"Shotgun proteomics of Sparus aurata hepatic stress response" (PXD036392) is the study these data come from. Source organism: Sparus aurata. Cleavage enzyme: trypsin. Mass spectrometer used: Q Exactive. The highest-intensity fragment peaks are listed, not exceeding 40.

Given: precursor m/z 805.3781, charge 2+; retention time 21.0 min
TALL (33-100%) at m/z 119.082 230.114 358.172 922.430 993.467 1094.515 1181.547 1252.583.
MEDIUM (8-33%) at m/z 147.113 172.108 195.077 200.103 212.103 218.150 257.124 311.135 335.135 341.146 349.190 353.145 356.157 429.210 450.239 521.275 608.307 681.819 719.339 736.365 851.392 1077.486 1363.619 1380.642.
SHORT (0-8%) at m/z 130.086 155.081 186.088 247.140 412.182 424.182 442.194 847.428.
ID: TQQASTAADQSATMAK (99%)
Mods: none | Mass error: +0.2 ppm | Matched intensity: 80% | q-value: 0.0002 | Protein match: Bridge-like lipid transfer protein family member 3B (BLTP3B, A0A671VSM0) | Position in protein: 292-307 | Species: Sparus aurata | Order not shown by the fragments: T1-Q2
Peak assignments: 147.113 (y1) | 218.150 (y2) | 349.190 (y3) | 450.239 (y4) | 521.275 (y5) | 608.307 (y6) | 736.365 (y7) | 851.392 (y8) | 922.430 (y9) | 993.467 (y10) | 1094.515 (y11) | 1181.547 (y12) | 1252.583 (y13) | 1380.642 (y14) | 230.114 (b2) | 358.172 (b3) | 429.210 (b4) | 130.086 (y1-NH3) | 719.339 (y7-NH3) | 1077.486 (y11-NH3) | 1363.619 (y14-NH3) | 681.819 (y14-H2O^2+) | 212.103 (b2-H2O) | 341.146 (b3-NH3) | 412.182 (b4-NH3) | 172.108 (QA-CO internal) | 200.103 (QA internal) | 257.124 (QQ internal)